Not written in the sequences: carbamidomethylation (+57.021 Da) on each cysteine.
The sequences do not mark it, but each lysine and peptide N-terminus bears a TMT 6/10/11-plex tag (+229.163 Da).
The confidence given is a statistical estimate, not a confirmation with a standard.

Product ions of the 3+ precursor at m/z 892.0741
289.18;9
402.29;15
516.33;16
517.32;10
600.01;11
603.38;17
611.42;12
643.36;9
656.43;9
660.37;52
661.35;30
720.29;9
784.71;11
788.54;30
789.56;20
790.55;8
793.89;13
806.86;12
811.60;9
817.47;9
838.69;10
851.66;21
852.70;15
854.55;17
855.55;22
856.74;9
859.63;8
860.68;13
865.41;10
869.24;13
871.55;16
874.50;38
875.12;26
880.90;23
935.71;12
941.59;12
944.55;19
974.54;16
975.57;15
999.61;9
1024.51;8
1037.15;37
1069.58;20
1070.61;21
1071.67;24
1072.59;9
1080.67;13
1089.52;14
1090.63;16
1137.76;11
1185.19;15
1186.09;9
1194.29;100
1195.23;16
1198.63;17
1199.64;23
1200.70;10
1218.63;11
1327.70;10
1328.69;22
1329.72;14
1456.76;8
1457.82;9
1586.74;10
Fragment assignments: 289.18 = y2 +NR; 402.29 = y3 +L; 516.33 = y4 +N; 603.38 = y5 +S; 660.37 = y6 +G; 788.54 = y7 +Q; 974.54 = y9 +GE; 1089.52 = y10 +D; 1218.63 = y11 +E; 1137.76 = y20++; 611.42 = b4; 854.55 = b6 +NE; 941.59 = b7 +S; 1069.58 = b8 +Q; 1198.63 = b9 +E; 1327.70 = b10 +E; 1456.76 = b11 +E; 643.36 = y6-NH3; 1457.82 = b11 13C
Top candidate: NGPLNESQEEEEDGEQGSNLNR
Estimated probability: 99%
Molecular formula: C103[13C]4H169N32[15N]O47; Precursor mass error: +1.9 ppm; Matched intensity: 28%; Backbone bonds with an ion: 16 of 21; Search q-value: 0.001

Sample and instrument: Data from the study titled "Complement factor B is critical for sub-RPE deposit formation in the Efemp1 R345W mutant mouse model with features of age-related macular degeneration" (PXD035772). The sample material stems from Mus musculus. The study tests whether alternative complement pathway factor B (Cfb) is needed for sub-RPE deposit formation in Efemp1 R345W knock-in mice, a model with features of age-related macular degeneration. Eye proteomes from aged mice of different genotypes were compared by TMT11 multiplexed quantitative proteomics. All runs are fractions of one pooled labelled sample. Whole eyes minus lens; reduction, alkylation, ethanol-chloroform precipitation, trypsin digestion, TMT11 labelling, pooled, high-pH reversed-phase fractionation into 12 fractions, SPS-MS3 on Orbitrap Fusion Lumos. Cleavage enzyme: trypsin. Instrument and fragmentation method: Orbitrap Fusion Lumos, CID. Fragment m/z values are accurate only to about 0.5.